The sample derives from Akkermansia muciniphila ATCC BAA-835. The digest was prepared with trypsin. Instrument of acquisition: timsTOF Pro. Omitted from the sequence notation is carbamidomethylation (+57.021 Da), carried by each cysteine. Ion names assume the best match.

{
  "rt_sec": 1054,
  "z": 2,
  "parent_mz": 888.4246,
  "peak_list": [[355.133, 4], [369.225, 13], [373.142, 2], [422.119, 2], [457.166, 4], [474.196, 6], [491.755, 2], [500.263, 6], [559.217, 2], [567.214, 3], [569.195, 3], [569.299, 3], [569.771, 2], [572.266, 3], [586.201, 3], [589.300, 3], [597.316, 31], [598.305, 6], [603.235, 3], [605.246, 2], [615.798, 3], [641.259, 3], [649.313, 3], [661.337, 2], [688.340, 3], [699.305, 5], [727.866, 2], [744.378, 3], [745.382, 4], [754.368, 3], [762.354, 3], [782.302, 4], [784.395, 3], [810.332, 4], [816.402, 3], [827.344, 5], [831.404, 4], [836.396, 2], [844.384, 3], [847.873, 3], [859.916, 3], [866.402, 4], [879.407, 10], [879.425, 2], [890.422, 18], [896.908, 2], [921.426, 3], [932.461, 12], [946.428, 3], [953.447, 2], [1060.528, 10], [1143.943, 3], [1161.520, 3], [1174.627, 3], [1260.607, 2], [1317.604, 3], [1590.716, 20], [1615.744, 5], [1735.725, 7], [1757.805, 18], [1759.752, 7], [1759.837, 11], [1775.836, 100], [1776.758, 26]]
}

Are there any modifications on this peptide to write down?
Nope.

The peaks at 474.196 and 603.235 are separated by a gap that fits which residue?
The gap is 129.039, which matches glutamate (E), residue mass 129.043.

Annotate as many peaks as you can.
y3 (369.225), y4 (500.263), y5 (597.316), y6 (744.378), y7 (831.404), y8 (932.461), y9 (1060.528), y14^2 (816.402), y15^2 (859.916), b4 (373.142), b5 (474.196), b6 (603.235), b8 (844.384), b4-H2O (355.133), b5-NH3 (457.166), b6-NH3 (586.201), b7-NH3 (699.305), b8-NH3 (827.344), b11-H2O (1161.520), p-H2O^2 (879.425), p (1775.836)

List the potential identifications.
1. GSNNTELQTSFPMPPR [99%]

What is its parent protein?
LamG domain-containing protein (Amuc_1989, B2UNT4), residues 164 to 179.

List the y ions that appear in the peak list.
y3, y4, y5, y6, y7, y8, y9, y14 and y15.